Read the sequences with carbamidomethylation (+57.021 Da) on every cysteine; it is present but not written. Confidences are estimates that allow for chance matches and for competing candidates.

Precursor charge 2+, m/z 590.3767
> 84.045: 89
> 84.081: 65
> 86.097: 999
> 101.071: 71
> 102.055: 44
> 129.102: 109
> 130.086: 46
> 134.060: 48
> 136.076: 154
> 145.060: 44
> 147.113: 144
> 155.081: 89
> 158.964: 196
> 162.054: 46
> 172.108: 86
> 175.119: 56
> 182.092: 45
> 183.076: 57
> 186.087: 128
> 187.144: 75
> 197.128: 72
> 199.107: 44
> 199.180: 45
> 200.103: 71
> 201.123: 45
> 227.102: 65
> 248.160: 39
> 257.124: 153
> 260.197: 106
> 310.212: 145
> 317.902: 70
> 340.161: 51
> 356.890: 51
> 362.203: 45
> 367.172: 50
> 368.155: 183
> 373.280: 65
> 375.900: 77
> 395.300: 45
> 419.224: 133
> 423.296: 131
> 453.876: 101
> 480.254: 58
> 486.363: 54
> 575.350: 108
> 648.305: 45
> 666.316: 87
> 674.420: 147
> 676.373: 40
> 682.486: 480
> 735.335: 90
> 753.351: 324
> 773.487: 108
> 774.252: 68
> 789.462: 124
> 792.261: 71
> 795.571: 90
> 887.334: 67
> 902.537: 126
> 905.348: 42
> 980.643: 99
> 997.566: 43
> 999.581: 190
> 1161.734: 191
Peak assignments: 147.11 y1 +K, 260.20 y2 +L, 373.28 y3 +I, 486.36 y4 +L, 682.49 y6 +PV, 795.57 y7 +I, 980.64 y9 +GQ, 200.10 b2 +QA, 257.12 b3 +G, 129.10 y1-H2O, 130.09 y1-NH3, 182.09 b2-H2O, 183.08 b2-NH3, 367.17 b4-H2O, 368.16 b4-NH3, 480.25 b5-H2O, 676.37 b7-H2O, 789.46 b8-H2O, 902.54 b9-H2O, 101.07 a1, 172.11 a2, 186.09 internal-GQ, 197.13 internal-PV, 310.21 internal-IPV, 423.30 internal-IPVL, 84.05 Imm-Q-NH3, 84.08 Imm-K-NH3, 86.10 Imm-L/I
Best match: QAGQIPVLILK
How sure: 99%
Mods: none
Calculated monoisotopic mass: 1178.7387 Da
Precursor error: +0.1 ppm
Bonds covered: 8 of 10
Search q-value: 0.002
Observed mass: 1178.739 Da
Specificity: one end was not made by the enzyme
Order taken from the database: Q1-A2, P6-V7

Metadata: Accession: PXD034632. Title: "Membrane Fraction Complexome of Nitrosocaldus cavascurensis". The biological source of the sample is Candidatus Nitrosocaldus cavascurensis. Recorded for this sample: material: cell membrane fraction; medium: freshwater medium with 1 mM ammonium chloride and 1 mM pyruvate; setting: bioreactor batch culture at 68 °C, pH 7.0; extract: n-dodecyl-beta-D-maltoside solubilized membrane proteins, blue-native PAGE gel bands. Proteins were cut into peptides with trypsin. The spectra were recorded on Q Exactive HF. Where isotope peaks gave a fragment's charge, it was converted to its singly charged m/z.